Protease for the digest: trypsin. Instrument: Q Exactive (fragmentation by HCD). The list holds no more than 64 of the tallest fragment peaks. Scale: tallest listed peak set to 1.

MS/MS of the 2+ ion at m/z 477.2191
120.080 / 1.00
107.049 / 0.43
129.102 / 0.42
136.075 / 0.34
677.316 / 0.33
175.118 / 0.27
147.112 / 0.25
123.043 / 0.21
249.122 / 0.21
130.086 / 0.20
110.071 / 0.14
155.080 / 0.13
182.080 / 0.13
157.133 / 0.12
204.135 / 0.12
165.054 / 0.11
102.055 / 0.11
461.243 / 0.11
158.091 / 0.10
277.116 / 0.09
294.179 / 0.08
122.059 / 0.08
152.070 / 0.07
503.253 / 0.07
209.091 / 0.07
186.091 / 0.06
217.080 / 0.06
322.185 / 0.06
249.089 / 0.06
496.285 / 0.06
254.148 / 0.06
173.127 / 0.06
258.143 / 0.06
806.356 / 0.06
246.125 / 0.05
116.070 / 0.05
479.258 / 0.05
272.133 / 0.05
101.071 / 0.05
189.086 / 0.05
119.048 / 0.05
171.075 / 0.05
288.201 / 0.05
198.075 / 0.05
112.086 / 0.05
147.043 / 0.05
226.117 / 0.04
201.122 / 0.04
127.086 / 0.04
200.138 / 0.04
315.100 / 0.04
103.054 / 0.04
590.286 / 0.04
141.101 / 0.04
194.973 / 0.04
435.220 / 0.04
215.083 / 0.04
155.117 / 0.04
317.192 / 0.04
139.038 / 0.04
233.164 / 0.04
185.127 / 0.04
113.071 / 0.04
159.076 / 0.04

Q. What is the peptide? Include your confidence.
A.
  FESEATNR (0.98)

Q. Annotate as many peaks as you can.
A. y1 = 175.118 | y4 = 461.243 | y5 = 590.286 | y6 = 677.316 | y7 = 806.356 | b2 = 277.116 | y1-NH3 = 158.091 | y2-NH3 = 272.133 | a2 = 249.122 | Imm-E = 102.055 | Imm-R-NH3 = 112.086 | Imm-F = 120.080

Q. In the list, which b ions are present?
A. b2.

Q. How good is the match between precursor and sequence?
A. Since the calculated m/z is 477.2198, the error works out to -1.4 ppm.

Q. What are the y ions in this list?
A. y1, y4, y5, y6 and y7.